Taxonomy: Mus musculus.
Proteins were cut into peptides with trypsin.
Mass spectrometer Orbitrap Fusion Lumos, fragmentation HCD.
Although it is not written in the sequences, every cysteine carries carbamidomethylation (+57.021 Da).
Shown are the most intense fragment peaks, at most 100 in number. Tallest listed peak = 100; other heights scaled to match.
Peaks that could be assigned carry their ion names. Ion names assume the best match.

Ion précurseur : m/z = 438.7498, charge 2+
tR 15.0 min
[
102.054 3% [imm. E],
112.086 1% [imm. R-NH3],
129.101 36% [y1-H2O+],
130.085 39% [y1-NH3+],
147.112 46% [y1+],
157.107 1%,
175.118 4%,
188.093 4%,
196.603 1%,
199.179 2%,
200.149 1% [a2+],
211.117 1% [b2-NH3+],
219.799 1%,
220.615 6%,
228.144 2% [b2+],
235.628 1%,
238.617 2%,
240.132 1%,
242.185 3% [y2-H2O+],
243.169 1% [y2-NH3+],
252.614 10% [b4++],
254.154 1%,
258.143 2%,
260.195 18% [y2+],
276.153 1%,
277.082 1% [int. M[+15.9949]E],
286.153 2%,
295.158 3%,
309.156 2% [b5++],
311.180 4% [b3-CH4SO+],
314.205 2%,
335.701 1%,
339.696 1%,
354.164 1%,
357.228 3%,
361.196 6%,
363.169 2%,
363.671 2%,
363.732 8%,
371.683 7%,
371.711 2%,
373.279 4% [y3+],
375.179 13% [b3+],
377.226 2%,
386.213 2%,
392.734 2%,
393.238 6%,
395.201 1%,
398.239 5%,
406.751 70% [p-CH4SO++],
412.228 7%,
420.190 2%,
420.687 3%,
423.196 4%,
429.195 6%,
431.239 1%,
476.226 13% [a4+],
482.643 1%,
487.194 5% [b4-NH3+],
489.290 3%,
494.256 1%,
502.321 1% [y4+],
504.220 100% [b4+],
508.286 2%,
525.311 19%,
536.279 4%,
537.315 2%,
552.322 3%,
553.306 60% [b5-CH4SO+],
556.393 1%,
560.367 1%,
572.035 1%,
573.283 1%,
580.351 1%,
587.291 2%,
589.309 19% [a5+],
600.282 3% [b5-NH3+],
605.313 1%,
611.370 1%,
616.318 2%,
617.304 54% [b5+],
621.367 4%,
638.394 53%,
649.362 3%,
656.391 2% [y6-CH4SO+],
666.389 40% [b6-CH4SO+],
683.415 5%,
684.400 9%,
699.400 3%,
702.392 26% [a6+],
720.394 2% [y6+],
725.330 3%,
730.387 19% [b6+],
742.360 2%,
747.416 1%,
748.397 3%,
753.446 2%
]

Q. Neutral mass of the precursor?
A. 875.485 Da, i.e. (m/z − 1.00728) × 2.

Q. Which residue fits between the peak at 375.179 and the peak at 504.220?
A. Subtraction gives 129.041, which matches the residue mass of glutamate (E) (129.043).

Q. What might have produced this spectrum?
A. RAM[+15.9949]ELLK
Reliability: fairly high, 95%
Could also be: none

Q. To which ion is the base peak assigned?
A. m/z 504.220 is identified as b4+, representing the first 4 residues (RAME), charge 1+.